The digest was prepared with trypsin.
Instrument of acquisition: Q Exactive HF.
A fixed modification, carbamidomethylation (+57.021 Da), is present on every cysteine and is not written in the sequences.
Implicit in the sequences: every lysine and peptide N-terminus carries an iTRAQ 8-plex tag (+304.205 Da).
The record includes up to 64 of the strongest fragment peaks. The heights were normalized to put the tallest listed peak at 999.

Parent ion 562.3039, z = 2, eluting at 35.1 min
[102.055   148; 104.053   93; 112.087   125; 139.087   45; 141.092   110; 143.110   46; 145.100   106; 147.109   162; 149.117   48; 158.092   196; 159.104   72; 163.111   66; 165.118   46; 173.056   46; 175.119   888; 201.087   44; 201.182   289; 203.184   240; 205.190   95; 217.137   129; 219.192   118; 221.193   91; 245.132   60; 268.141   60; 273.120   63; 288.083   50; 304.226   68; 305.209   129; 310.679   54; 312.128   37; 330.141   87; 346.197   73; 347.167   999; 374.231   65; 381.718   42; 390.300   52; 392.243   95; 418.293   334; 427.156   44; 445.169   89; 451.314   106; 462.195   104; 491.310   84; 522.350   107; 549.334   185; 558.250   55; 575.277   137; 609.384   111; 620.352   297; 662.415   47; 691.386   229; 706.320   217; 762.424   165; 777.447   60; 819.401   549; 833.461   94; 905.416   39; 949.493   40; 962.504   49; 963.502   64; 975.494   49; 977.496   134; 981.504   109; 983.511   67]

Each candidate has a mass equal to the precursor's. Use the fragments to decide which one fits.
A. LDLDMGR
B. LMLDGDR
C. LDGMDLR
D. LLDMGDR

Candidate B, LMLDGDR. b and y ion matches: 4 for A, 10 for B, 4 for C and 6 for D.

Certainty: 98%
Fragment assignments: 175.119 (y1), 347.167 (y3), 462.195 (y4), 575.277 (y5), 706.320 (y6), 418.293 (b1), 549.334 (b2), 662.415 (b3), 777.447 (b4), 949.493 (b6), 158.092 (y1-NH3), 273.120 (y2-NH3), 330.141 (y3-NH3), 445.169 (y4-NH3), 558.250 (y5-NH3), 390.300 (a1), 173.056 (internal-DG), 217.137 (internal-ML-CO), 245.132 (internal-ML), 288.083 (internal-DGD), 104.053 (imm. M), 112.087 (imm. R-NH3), 305.209 (cleaved tag)
Likely also present: SVEAAAELSAK, 3+, precursor 561.99. Ions: 451.314 (y1), 491.310 (b2), 609.384 (y3), 620.352 (b3), 691.386 (b4), 762.424 (b5), 833.461 (b6), 962.504 (b7)